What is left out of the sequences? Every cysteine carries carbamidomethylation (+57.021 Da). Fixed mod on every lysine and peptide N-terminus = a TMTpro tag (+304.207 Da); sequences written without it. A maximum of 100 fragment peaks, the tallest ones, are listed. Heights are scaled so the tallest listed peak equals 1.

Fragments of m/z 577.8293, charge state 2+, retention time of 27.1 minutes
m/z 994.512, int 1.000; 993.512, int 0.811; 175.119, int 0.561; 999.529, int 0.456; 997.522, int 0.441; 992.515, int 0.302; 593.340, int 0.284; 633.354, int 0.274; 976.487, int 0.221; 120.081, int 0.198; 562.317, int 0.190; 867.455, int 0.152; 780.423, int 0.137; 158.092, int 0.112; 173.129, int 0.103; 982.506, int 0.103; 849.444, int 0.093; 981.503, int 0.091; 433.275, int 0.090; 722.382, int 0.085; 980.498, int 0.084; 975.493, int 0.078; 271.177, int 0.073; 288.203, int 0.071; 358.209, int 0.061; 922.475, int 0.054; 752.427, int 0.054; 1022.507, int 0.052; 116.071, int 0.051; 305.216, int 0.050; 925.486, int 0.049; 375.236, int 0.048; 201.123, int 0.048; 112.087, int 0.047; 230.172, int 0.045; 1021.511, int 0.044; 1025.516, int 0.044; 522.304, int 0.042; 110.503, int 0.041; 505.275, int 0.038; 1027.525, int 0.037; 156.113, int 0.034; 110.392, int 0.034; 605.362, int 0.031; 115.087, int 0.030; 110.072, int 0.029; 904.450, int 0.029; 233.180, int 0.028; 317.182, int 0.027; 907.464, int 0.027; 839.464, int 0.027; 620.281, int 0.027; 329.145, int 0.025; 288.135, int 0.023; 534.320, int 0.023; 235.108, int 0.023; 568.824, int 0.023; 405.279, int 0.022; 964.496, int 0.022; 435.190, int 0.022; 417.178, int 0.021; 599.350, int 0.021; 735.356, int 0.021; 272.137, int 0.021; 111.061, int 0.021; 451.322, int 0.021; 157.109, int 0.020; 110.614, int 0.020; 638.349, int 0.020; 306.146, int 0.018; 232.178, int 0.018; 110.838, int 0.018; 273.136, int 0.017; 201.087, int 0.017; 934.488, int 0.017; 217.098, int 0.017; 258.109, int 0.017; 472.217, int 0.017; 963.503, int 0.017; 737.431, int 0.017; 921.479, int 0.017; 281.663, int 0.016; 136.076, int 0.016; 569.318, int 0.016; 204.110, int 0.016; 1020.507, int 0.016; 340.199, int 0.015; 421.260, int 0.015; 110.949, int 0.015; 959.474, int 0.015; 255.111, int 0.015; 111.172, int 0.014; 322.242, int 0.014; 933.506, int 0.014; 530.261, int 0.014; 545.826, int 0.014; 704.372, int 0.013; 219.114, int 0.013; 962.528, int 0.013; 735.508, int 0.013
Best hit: QEAFSIR - secure
PTMs: only the fixed ones
Formula: C45[13C]7H84N12[15N]2O15
Calculated mass: 1153.6416 Da
Share of listed intensity explained: 36%
Bond coverage: 6 of 6
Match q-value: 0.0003
Protein match: Desmoplakin (DSP, P15924)
Protein positions: 309-315
Precursor neutral mass: 1153.644 Da
Marked peaks: imm(R-NH3) (112.087), imm(F) (120.081), y1-H2O (157.109), y1-NH3 (158.092), y1 (175.119), y2-NH3 (271.177), internal-AFS-H2O (288.135), y2 (288.203), whole tag (305.216), internal-AFS (306.146), y3-NH3 (358.209), y3 (375.236), a1 (405.279), b1 (433.275), internal-EAFS (435.190), y4-NH3 (505.275), y4 (522.304), a2 (534.320), b2 (562.317), precursor-H2O²⁺ (568.824), precursor-NH3²⁺ (569.318), y5 (593.340), a3 (605.362), b3 (633.354), y6-H2O (704.372), y6 (722.382), a4 (752.427), b4 (780.423), a5 (839.464), b5-H2O (849.444), b5 (867.455), b6-H2O (962.528)

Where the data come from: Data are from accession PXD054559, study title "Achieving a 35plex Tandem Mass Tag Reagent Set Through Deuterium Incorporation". Species sampled: Homo sapiens. Recorded for this sample: material: cells. The protein sample was treated with trypsin for digestion. Peptides were fragmented with HCD.